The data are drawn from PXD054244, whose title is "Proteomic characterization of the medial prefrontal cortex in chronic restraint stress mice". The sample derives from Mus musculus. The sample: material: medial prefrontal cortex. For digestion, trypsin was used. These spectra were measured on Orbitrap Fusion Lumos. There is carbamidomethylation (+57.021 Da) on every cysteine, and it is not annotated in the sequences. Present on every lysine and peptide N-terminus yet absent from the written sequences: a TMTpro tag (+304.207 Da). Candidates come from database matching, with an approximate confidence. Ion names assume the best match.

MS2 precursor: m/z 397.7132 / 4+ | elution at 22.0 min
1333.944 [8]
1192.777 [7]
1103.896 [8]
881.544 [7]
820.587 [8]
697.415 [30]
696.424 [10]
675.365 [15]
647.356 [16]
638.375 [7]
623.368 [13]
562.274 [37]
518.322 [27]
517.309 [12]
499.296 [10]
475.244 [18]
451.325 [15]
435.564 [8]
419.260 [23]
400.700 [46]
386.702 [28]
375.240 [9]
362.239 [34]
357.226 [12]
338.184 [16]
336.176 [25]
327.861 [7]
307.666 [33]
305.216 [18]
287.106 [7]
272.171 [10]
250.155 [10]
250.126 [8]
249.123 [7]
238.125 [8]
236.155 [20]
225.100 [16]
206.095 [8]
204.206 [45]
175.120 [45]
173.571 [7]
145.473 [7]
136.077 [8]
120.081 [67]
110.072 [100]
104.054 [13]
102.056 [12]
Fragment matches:
175.120  y1 +R
338.184  y2 +Y
475.244  y3 +H
238.125  y3++
562.274  y4 +S
675.365  y5 +I
362.239  b1 +G
499.296  b2 +H
250.155  b2++
307.666  b3++ +D
336.176  b4++ +G
400.700  b5++ +E
225.100  internal SH
102.056  Imm-E
110.072  Imm-H
136.077  Imm-Y
305.216  intact tag
Best candidate: GHDGELISHYR
Assignment confidence: confident
PTMs: only the fixed ones | Elemental formula: C63[13C]7H107N19[15N]2O21 | Monoisotopic mass: 1586.8126 Da | Error: +7.0 ppm | Explained intensity: 50% | Source protein: Ubiquitin carboxyl-terminal hydrolase 25 (Usp25, P57080) | Location: 918-928 | Species: Mus musculus | Neutral mass: 1586.824 Da | Order not shown by the fragments: none